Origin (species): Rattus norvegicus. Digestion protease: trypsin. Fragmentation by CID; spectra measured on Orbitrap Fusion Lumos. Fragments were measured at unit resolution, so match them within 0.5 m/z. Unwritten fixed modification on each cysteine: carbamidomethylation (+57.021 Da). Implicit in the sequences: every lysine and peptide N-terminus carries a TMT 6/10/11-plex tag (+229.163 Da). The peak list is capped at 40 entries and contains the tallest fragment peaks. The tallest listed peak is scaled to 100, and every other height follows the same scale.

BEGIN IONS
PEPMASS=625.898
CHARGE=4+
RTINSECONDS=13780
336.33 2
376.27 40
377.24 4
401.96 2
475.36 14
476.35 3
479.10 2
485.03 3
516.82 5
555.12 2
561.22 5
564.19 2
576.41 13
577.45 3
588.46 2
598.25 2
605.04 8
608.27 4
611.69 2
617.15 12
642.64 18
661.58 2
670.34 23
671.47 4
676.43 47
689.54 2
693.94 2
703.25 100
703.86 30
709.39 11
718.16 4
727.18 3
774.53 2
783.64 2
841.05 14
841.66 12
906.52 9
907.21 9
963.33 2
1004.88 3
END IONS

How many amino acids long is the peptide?
A total of 17 residues.

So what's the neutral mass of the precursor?
It comes to 2499.563 Da, via (m/z − 1.00728) × 4.

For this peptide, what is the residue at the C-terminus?
Lysine, i.e. K.

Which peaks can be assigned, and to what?
376.27 = y1 | 475.36 = y2 | 576.41 = y3 | 689.54 = y4 | 676.43 = b9(2+) | 727.18 = b10(2+) | 841.05 = b12(2+) | 906.52 = b13(2+) | 963.33 = b14(2+) | 718.16 = b10-H2O(2+) | 774.53 = b11-H2O(2+) | 377.24 = y1+i | 476.35 = y2+i | 577.45 = y3+i

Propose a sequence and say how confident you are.
VKIPAGTILTLDMLTVK (very strong, 99%)

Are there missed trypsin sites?
Missed cleavage count: 1; located after K2.

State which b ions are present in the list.
b9, b10, b12, b13 and b14.

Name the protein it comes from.
N-acetylneuraminate-9-phosphate synthase (Nans, A0A8I6GKW3), residues 299 to 315 (shared; other genes: 1).